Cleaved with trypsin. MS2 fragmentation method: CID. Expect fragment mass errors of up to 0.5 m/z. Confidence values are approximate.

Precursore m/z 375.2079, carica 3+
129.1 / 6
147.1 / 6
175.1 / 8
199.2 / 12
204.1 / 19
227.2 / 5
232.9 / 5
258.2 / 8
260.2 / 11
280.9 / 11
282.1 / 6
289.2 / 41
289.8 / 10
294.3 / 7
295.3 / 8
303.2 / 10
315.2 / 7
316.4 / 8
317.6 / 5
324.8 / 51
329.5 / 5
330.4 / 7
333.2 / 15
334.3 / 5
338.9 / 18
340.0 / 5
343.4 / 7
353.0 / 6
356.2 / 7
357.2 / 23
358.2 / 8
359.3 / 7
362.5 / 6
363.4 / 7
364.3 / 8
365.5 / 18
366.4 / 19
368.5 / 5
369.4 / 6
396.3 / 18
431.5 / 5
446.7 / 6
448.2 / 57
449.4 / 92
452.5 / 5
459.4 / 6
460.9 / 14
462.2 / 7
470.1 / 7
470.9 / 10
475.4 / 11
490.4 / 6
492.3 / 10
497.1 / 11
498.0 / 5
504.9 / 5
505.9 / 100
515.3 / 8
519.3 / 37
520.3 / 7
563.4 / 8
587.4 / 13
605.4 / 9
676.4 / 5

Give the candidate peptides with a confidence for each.
LIHQLADEGK
Estimated confidence: 0.99

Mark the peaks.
{"505.9": "y9++", "449.4": "y8++", "448.2": "y4", "519.3": "y5", "204.1": "y2", "396.3": "b7++", "338.9": "b6++", "333.2": "y3", "460.9": "b8++", "587.4": "b5-H2O", "199.2": "a2", "260.2": "y5++", "303.2": "b5++", "492.3": "b4", "605.4": "b5", "364.3": "b3", "315.2": "y3-H2O", "520.3": "y5 isotope", "147.1": "y1", "129.1": "y1-H2O", "227.2": "b2", "676.4": "b6"}

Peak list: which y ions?
y1, y2, y3, y4, y5, y8 and y9.

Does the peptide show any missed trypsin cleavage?
No site was missed.

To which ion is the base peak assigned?
m/z 505.9 is assigned as y9++, that is, the last 9 residues (IHQLADEGK), charge 2+.

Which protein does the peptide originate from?
Putative multiple sugar transport system ATP-binding protein (SAMN02745229_01099, A0A1M5WP58, Butyrivibrio fibrisolvens), residues 452 to 461.